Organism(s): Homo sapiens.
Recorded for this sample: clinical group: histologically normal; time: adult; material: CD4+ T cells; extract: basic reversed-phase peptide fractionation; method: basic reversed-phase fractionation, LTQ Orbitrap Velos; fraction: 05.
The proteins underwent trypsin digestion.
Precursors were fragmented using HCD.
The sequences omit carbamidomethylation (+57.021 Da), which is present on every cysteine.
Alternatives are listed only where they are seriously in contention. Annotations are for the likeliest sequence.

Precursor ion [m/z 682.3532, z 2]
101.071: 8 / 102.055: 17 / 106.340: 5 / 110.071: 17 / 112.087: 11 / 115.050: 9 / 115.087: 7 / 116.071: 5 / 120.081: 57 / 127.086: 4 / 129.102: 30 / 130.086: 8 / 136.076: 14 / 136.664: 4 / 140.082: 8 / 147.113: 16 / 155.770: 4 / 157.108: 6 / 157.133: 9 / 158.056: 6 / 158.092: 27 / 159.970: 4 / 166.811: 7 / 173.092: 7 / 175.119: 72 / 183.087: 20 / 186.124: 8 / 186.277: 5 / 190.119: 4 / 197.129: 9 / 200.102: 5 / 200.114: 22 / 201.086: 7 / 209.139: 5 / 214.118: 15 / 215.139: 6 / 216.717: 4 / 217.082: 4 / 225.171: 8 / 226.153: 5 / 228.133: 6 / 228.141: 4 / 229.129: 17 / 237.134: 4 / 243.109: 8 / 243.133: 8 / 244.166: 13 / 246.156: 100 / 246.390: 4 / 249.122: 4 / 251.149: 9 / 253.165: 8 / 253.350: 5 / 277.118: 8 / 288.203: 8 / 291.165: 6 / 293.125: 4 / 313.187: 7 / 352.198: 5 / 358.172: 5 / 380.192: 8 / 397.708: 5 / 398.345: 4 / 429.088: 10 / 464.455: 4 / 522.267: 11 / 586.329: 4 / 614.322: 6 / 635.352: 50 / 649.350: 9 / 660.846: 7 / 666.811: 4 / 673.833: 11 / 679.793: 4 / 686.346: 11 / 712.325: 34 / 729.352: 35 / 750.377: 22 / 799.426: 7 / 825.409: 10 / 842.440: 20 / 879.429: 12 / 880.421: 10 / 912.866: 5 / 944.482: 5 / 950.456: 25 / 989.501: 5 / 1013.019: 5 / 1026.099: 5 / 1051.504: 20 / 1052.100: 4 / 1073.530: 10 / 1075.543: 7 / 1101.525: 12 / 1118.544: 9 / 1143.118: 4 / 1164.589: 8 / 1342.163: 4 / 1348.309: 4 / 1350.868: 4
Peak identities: y1+ +R = 175.119; y2+ +A = 246.156; y4+ +FE = 522.267; y5+ +L = 635.352; y6+ +D = 750.377; y8+ +AE = 950.456; y9+ +T = 1051.504; y10+ +L = 1164.589; b1+ +(carb)-R = 200.114; b5+ = 614.322; b6+ +D = 729.352; b7+ +L = 842.440; b8+ +F = 989.501; b9+ +E = 1118.544; y1-H2O+ = 157.108; y1-NH3+ = 158.092; y2-NH3+ = 229.129; y3-NH3+ = 358.172; b6-NH3+ = 712.325; b7-NH3+ = 825.409; b9-NH3+ = 1101.525; a5+ = 586.329; precursor-NH3++ = 673.833; int TA = 173.092; int LT-H2O = 197.129; int AE = 201.086; int LT = 215.139; int FE-CO = 249.122; int FE = 277.118; imm E = 102.055; imm R-NH3 = 112.087; imm F = 120.081
Potential peptides: {"(carb)-RLTAEDLFEAR": "very strong"}
Molecular formula: C58H94N18O20; Residues whose order the peaks leave open: A4-E5